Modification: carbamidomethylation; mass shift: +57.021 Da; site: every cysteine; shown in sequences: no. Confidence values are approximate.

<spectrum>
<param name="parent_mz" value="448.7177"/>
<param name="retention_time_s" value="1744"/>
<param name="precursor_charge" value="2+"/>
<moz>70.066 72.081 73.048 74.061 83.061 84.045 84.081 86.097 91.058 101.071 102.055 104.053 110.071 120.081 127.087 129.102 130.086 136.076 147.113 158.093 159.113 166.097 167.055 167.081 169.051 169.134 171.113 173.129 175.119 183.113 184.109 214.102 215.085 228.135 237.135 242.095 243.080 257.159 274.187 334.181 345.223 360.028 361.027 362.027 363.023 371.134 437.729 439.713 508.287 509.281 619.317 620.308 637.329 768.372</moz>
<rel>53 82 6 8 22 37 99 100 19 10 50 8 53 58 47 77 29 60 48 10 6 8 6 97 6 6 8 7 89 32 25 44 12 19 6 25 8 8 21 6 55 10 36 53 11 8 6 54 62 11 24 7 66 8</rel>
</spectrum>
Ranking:
1. QMEYAVR [near certain]
Elemental formula: C38H61N11O12S; Calculated monoisotopic mass: 895.4222 Da; Precursor error: -1.5 ppm; Bonds covered: 6 of 6; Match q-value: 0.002; Protein's organism: Dreissena polymorpha; Residues the ladder does not order: none
Peak assignments: immonium V 72.081; immonium E-H2O 84.045; a1 101.071; immonium E 102.055; immonium M 104.053; immonium Y 136.076; y1-NH3 158.093; y1 175.119; b2-H2O 242.095; b2-NH3 243.080; y2-NH3 257.159; y2 274.187; y3 345.223; b3-H2O 371.134; prec-H2O++ 439.713; y4 508.287; y5-H2O 619.317; y5-NH3 620.308; y5 637.329; y6 768.372

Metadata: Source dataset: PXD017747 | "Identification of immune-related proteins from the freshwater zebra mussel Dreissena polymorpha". This one is from Dreissena polymorpha. The protease used was trypsin. The peptides were measured on Q Exactive HF.